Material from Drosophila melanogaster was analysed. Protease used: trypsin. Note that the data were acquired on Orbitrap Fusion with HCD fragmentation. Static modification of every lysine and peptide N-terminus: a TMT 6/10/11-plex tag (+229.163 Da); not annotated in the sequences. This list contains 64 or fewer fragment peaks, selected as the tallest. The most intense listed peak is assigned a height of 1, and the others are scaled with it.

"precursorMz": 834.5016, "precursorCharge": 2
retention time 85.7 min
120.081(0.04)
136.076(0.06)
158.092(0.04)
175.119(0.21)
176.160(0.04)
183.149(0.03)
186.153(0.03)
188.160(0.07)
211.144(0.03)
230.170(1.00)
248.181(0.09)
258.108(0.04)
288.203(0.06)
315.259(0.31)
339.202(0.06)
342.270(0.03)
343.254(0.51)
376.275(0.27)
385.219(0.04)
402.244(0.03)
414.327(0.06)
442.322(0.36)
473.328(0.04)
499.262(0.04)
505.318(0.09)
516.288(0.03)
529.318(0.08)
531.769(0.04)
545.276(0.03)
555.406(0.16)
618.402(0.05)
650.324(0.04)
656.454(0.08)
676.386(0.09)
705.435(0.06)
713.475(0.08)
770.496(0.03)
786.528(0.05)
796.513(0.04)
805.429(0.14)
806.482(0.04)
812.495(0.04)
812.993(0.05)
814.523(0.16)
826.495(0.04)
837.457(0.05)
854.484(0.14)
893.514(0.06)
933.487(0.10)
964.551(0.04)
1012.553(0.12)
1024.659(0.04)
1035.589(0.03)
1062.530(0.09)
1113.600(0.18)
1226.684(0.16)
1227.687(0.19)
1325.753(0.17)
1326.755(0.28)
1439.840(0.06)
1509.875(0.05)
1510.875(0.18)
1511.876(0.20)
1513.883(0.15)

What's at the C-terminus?
The residue is arginine (R).

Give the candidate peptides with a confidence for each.
- IVLTGTPLQNNLR | confident

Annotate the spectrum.
y1 +R	175.119
y2 +L	288.203
y3 +N	402.244
y4 +N	516.288
y7 +PLQ	854.484
y9 +GT	1012.553
y10 +T	1113.600
y11 +L	1226.684
y12 +V	1325.753
b1 +I	343.254
b2 +V	442.322
b3 +L	555.406
b4 +T	656.454
b5 +G	713.475
b6 +T	814.523
b8 +PL	1024.659
y1-NH3	158.092
y3-NH3	385.219
y4-NH3	499.262
y7-NH3	837.457
b6-H2O	796.513
a1	315.259
a2	414.327
a6	786.528
int(PL-CO)	183.149
int(PL)	211.144
int(PLQ)	339.202
intact tag	230.170
y11 M+1	1227.687
y12 M+1	1326.755